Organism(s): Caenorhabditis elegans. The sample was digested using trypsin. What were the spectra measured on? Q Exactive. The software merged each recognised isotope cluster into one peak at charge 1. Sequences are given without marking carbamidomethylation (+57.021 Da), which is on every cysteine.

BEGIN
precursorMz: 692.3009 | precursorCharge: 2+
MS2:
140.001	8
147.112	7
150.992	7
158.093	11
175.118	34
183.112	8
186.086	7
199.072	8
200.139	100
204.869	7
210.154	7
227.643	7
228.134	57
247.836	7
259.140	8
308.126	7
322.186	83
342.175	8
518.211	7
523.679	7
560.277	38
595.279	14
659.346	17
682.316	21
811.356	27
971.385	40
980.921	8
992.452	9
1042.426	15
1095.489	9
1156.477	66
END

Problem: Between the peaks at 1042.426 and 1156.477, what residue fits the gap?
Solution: The spacing comes out at 114.051. That corresponds to asparagine (N), residue mass 114.043.

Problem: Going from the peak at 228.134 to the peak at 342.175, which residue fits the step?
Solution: The spacing comes out at 114.041. That corresponds to asparagine (N), residue mass 114.043.

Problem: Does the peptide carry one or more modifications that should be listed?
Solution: No, none.

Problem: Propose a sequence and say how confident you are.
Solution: NLNACESGTDFR
Estimated probability: 0.99
Could also be: -

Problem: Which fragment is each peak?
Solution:
158.093 y1-NH3
175.118 y1
186.086 NA internal
200.139 a2
228.134 b2
322.186 y2
342.175 b3
595.279 y5
682.316 y6
811.356 y7
971.385 y8
1042.426 y9
1156.477 y10

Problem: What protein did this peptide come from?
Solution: Papilin (mig-6, O76840), residues 118 to 129.